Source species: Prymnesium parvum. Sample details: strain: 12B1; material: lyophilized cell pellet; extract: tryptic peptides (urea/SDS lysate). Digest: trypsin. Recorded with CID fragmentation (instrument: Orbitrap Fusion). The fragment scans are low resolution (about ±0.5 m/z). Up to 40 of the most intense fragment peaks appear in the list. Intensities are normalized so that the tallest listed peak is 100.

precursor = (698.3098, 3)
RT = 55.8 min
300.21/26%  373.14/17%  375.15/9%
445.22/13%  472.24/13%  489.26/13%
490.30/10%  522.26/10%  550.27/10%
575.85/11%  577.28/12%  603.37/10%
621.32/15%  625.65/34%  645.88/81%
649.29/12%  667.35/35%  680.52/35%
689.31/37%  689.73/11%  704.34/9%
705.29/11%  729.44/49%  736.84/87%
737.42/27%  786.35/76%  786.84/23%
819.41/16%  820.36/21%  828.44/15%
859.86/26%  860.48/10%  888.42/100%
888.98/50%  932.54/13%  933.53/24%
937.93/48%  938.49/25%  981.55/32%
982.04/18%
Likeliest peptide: MSVGFVGNSTC(cam)M(ox)QEVM(ox)KR
Estimated confidence: highly likely, 90%
Not ruled out: none
Chemical formula: C84H141N25O29S4
Monoisotopic mass: 2091.9210 Da
Matched intensity: 43%
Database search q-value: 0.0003
Order not fixed by the main ion series: G7-R18
Ions assigned: 888.42: y15 2+, 736.84: y12 2+, 786.35: y13 2+, 937.93: y16 2+, 625.65: y16 3+, 981.55: y17 2+, 300.21: b3-H2O, 859.86: y14 2+, 621.32: b6, 522.26: b5, 603.37: b6-H2O, 375.15: b4